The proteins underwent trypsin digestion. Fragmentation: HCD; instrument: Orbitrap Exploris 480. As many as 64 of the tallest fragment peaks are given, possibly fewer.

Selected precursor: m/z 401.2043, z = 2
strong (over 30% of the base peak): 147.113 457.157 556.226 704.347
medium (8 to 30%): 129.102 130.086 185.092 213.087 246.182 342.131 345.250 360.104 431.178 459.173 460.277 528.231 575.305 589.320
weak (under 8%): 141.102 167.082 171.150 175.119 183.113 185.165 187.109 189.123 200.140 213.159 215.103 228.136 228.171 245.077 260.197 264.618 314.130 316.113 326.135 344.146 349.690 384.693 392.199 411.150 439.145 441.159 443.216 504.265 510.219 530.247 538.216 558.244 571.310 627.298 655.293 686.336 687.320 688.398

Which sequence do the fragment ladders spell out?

The precursor m/z of 401.2043 at charge 2+ translates to a neutral mass of 800.394 Da.

y ions in order from the C-terminus, measured from water plus a proton (19.018):
y1 147.113: +128.095 = K
y2 246.182: +99.069 = V
y3 345.250: +99.068 = V
y4 460.277: +115.027 = D
y5 589.320: +129.043 = E
y6 704.347: +115.027 = D
From the final y ion to the whole peptide (MH+): 97.05 = P

b ions read from the N-terminal end; the starting point is a proton (1.007):
b2 213.087: +212.080 = a gap, perhaps D + P
b3 342.131: +129.044 = E
b4 457.157: +115.026 = D
b5 556.226: +99.069 = V
b6 655.293: +99.067 = V
Final b -> MH+ less water: 128.10 = K

Match = PDEDVVK, mass (calc.) = 800.392 Da.

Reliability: confident, 99%
Interpreted peaks:
129.102,y1-H2O
130.086,y1-NH3
147.113,y1
185.092,a2
187.109,internal DV-CO
213.087,b2
215.103,internal DV
228.171,y2-H2O
245.077,internal DE
246.182,y2
326.135,internal EDV-H2O
342.131,b3
344.146,internal EDV
345.250,y3
360.104,internal DED
392.199,precursor-H2O++
439.145,b4-H2O
443.216,internal EDVV
457.157,b4
459.173,internal DEDV
460.277,y4
528.231,a5
538.216,b5-H2O
556.226,b5
571.310,y5-H2O
589.320,y5
627.298,a6
655.293,b6
686.336,y6-H2O
687.320,y6-NH3
704.347,y6